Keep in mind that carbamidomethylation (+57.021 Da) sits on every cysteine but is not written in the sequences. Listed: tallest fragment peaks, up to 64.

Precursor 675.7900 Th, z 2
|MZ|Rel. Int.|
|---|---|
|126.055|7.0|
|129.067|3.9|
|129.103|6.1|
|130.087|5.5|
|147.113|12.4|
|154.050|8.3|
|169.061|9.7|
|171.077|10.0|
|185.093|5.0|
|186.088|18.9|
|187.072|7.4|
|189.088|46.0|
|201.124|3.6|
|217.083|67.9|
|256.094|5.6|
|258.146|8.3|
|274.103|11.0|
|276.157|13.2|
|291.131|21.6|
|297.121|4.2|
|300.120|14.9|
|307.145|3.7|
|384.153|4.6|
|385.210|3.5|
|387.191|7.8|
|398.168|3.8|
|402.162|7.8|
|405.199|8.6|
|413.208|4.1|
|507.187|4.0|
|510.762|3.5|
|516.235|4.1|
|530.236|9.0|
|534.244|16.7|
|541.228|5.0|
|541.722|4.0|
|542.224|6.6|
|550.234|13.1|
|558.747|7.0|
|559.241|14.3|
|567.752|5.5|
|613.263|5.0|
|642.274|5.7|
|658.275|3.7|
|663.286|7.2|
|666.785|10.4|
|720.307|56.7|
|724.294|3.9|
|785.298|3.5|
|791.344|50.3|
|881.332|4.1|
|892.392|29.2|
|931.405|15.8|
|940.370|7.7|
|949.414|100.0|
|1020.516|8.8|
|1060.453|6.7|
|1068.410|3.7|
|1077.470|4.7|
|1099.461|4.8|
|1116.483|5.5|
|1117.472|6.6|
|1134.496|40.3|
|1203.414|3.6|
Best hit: SEGQGTAGEEEEK
Confidence in the match: near certain
PTMs: none
Calculated monoisotopic mass: 1349.5583 Da
Cleavages seen: 11 of 12
Source protein: Density-regulated protein (DENR, O43583)
Neutral mass: 1349.565 Da
Order not fixed by the main ion series: S1-E2
Annotation:
int AG: 129.067
y(1)-H2O: 129.103
y(1)-NH3: 130.087
y(1): 147.113
int EG-H2O: 169.061
int GQ: 186.088
int EG: 187.072
a(2): 189.088
b(2): 217.083
b(3)-H2O: 256.094
y(2)-H2O: 258.146
b(3): 274.103
y(2): 276.157
b(4)-H2O: 384.153
y(3)-H2O: 387.191
b(4): 402.162
y(3): 405.199
y(4)-H2O: 516.235
y(10)-H2O²⁺: 530.236
y(4): 534.244
b(6)-H2O: 542.224
y(11)-H2O²⁺: 558.747
y(11)-NH3²⁺: 559.241
y(11)²⁺: 567.752
b(7)-H2O: 613.263
y(5): 663.286
precursor-H2O²⁺: 666.785
y(6): 720.307
y(7): 791.344
y(8): 892.392
y(9)-H2O: 931.405
y(9): 949.414
y(10)-NH3: 1060.453
y(10): 1077.470
y(11)-H2O: 1116.483
y(11)-NH3: 1117.472
y(11): 1134.496

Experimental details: The sample is from Homo sapiens. Acquired with HCD fragmentation.